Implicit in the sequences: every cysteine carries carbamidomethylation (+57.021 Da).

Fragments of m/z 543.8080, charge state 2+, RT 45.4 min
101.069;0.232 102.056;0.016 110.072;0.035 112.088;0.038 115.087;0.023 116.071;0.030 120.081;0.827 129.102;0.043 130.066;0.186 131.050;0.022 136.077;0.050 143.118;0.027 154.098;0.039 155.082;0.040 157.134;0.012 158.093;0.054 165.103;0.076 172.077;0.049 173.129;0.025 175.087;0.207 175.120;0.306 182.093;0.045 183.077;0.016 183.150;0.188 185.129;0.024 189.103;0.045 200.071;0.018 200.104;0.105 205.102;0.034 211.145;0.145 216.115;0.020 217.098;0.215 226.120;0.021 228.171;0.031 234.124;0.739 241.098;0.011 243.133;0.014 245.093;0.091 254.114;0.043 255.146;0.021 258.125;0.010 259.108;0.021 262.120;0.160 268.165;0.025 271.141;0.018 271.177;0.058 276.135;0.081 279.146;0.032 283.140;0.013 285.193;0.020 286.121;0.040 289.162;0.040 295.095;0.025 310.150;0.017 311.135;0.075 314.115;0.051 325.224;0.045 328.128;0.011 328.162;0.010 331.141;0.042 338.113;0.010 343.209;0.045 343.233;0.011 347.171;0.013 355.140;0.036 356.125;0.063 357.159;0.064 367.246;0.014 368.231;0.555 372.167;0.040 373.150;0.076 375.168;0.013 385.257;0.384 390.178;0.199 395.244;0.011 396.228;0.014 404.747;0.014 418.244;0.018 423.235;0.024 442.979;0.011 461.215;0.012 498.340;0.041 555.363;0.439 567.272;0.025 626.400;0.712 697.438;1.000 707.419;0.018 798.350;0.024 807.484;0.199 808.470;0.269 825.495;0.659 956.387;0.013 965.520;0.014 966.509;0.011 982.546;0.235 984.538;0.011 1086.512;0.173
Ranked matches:
- NFQAAGLPIR (confidence 99%)
Mods: none; Calculated mass: 1085.5982 Da; Precursor mass error: +3.0 ppm; Explained intensity: 70%; Backbone bonds with an ion: 7 of 9; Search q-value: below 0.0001
Peak labels: 112.088 [R-NH3 immonium]; 120.081 [F immonium]; 158.093 [y1-NH3+]; 175.120 [y1+]; 183.150 [LP-CO internal]; 200.104 [QA internal]; 211.145 [LP internal]; 234.124 [a2+]; 245.093 [b2-NH3+]; 262.120 [b2+]; 268.165 [GLP internal]; 271.141 [QAA internal]; 271.177 [y2-NH3+]; 276.135 [FQ internal]; 328.162 [QAAG internal]; 347.171 [FQA internal]; 367.246 [y3-H2O+]; 368.231 [y3-NH3+]; 372.167 [b3-H2O+]; 373.150 [b3-NH3+]; 385.257 [y3+]; 390.178 [b3+]; 461.215 [b4+]; 498.340 [y4+]; 555.363 [y5+]; 626.400 [y6+]; 697.438 [y7+]; 808.470 [y8-NH3+]; 825.495 [y8+]

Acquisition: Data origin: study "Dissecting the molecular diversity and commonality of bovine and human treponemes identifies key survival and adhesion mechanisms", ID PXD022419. Enzymatic digestion was performed using trypsin. These spectra were measured on Q Exactive.